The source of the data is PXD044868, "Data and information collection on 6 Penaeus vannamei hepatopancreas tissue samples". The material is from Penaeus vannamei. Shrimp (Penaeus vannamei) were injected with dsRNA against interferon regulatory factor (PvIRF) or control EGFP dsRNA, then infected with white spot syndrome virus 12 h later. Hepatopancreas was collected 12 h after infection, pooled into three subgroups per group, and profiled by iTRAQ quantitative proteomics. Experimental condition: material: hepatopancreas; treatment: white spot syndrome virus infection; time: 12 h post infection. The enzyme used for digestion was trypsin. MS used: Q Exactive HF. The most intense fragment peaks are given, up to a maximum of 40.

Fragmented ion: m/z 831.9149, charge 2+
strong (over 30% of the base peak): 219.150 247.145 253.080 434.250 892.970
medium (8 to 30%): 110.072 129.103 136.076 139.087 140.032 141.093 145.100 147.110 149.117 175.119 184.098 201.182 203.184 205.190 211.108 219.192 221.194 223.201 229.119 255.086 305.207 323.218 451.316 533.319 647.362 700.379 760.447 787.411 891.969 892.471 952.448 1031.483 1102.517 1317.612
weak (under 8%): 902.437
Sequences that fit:
1) FVVSQAEDSPLWER: 0.99
Molecular formula: C75H111N19O24; Calculated mass: 1661.8049 Da; Precursor mass error: +6.2 ppm; Explained intensity: 23%; Backbone bonds with an ion: 8 of 13; From protein: DUF885 domain-containing protein (C7M84_006195, A0A423TFI1); Species: Penaeus vannamei; Order not shown by the fragments: F1-V2, S4-Q5, P10-E13
Peak annotations: 175.119 -> y1, 219.150 -> a2, 247.145 -> b2, 700.379 -> y5, 787.411 -> y6, 902.437 -> y7, 1031.483 -> y8, 1102.517 -> y9, 1317.612 -> y11